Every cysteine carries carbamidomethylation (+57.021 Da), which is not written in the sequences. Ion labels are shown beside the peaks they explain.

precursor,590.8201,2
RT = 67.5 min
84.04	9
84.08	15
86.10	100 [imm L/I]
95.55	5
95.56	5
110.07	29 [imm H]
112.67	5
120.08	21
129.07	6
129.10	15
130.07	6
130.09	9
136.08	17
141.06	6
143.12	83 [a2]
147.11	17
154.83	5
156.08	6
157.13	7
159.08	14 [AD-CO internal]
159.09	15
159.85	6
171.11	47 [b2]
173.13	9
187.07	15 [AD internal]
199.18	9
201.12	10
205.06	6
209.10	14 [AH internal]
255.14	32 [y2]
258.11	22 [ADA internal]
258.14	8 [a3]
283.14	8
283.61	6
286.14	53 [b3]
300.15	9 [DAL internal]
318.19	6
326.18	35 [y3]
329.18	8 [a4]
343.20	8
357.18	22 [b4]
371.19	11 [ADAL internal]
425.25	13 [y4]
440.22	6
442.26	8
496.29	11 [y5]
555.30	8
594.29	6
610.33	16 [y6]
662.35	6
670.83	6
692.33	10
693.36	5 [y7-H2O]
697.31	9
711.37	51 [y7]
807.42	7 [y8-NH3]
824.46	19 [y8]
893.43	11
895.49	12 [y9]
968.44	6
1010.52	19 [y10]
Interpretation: VADALTNAVAHV - 99%
Formula: C51H85N15O17 | Calculated mass: 1179.6248 Da | Precursor error: +0.7 ppm | Intensity explained: 68% | Bonds covered: 9 of 11 | Source protein: Hemoglobin subunit alpha (HBA1, P69905) | Residues: 63-74 | Protein's organism: Homo sapiens | Measured neutral mass: 1179.626 Da | Cleavage: one end was not made by the enzyme | Stretches of unproven order: V1-A2, H11-V12

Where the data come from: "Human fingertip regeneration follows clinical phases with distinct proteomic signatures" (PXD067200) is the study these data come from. Material from Homo sapiens was analysed. Proteins were proteolysed with trypsin. Tandem mass spectra were obtained on Q Exactive HF.